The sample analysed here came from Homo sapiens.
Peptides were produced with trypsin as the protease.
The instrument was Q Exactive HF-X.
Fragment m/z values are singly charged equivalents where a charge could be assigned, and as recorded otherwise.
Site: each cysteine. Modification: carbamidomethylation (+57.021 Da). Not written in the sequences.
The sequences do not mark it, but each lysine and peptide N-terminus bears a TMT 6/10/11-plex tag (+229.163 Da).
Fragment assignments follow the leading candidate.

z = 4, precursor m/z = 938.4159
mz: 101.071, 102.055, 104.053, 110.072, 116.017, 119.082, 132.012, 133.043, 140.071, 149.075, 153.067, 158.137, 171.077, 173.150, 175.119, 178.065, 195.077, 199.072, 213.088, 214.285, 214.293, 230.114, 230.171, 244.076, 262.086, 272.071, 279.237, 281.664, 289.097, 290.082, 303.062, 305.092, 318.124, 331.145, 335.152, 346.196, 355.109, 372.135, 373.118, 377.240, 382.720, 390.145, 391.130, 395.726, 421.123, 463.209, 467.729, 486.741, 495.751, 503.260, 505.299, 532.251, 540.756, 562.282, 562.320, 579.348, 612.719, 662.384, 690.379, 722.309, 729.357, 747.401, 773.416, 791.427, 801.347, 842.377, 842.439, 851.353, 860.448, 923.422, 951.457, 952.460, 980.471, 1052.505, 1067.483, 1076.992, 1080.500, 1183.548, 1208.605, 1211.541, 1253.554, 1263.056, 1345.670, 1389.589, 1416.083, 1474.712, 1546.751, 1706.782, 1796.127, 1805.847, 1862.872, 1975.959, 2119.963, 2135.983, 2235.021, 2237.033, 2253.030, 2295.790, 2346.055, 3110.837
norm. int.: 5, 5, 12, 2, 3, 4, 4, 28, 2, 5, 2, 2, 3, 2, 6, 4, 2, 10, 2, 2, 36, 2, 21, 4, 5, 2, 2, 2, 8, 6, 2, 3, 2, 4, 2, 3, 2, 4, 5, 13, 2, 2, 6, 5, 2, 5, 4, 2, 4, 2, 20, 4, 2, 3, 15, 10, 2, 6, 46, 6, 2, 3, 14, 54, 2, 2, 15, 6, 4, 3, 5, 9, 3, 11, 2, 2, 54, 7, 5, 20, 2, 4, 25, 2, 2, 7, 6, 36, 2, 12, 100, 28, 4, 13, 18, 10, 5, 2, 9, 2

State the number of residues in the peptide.
Number of residues: 26.

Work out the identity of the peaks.
175.119 y1 +R | 335.152 y2 +C | 463.209 y3 +Q | 562.282 y4 +V | 722.309 y5 +C | 851.353 y6 +E | 1208.605 y7 +K | 1345.670 y8 +H | 1474.712 y9 +E | 377.240 b1 +F | 505.299 b2 +Q | 562.320 b3 +G | 690.379 b4 +Q | 791.427 b5 +T | 951.457 b6 +C | 1080.500 b7 +E | 318.124 y2-NH3 | 1253.554 y18-H2O++ | 773.416 b5-H2O | 662.384 a4 | 1052.505 a7 | 331.145 CLG internal | 372.135 QTC-H2O internal | 373.118 TCE-H2O internal | 390.145 QTC internal | 391.130 TCE internal | 101.071 imm. Q | 102.055 imm. E | 104.053 imm. M | 110.072 imm. H | 133.043 imm. C(cam) | 230.171 intact tag

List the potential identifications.
FQGQTCEM(+15.99)CQTCLGVCAEHKECVQCR
ID confidence: 99%

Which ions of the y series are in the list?
y1, y2, y3, y4, y5, y6, y7, y8 and y9.

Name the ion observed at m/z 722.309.
At m/z 722.309 the ion is y5, which denotes the last 5 residues (CVQCR), charge 1+.

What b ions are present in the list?
b1, b2, b3, b4, b5, b6 and b7.